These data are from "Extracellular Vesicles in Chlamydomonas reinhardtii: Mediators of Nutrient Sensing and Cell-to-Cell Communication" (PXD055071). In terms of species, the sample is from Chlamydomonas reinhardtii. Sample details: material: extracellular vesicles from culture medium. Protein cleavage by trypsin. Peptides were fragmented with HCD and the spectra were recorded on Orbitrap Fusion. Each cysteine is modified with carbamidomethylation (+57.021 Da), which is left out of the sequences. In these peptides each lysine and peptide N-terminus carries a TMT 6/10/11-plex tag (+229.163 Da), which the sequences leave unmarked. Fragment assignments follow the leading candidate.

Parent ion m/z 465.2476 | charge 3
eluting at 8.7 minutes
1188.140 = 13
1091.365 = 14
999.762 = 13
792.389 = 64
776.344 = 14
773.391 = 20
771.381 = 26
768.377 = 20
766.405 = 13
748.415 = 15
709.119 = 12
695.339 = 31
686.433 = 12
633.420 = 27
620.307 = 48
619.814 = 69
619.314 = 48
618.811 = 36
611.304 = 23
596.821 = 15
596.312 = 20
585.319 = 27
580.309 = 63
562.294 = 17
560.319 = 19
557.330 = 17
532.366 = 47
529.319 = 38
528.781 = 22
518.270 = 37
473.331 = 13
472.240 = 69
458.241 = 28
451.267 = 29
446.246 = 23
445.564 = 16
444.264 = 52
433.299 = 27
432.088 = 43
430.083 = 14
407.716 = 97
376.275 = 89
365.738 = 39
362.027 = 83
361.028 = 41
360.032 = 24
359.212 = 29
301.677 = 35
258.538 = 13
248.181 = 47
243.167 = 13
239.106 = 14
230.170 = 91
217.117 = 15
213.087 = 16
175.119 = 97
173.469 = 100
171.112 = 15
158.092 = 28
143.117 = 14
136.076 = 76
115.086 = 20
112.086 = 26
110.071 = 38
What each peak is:
  175.119 y(1)
  407.716 b(5)^2
  230.170 intact tag
  136.076 immonium Y
  472.240 b(6)^2
  792.389 y(6)
  580.309 y(4)
  518.270 y(8)^2
  301.677 b(3)^2
  695.339 y(5)
  359.212 b(1)
  451.267 y(3)
  158.092 y(1)-NH3
  585.319 b(3)-NH3
  112.086 immonium R-NH3
  446.246 b(2)
  528.781 b(7)^2
  562.294 y(4)-H2O
Candidates:
1. ESRPDEIYR [99%]
Mods: only the fixed ones
Error: +0.7 ppm
Intensity explained: 39%
Cleavages seen: 8 of 8
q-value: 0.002
Species: Chlamydomonas reinhardtii
Neutral mass: 1392.721 Da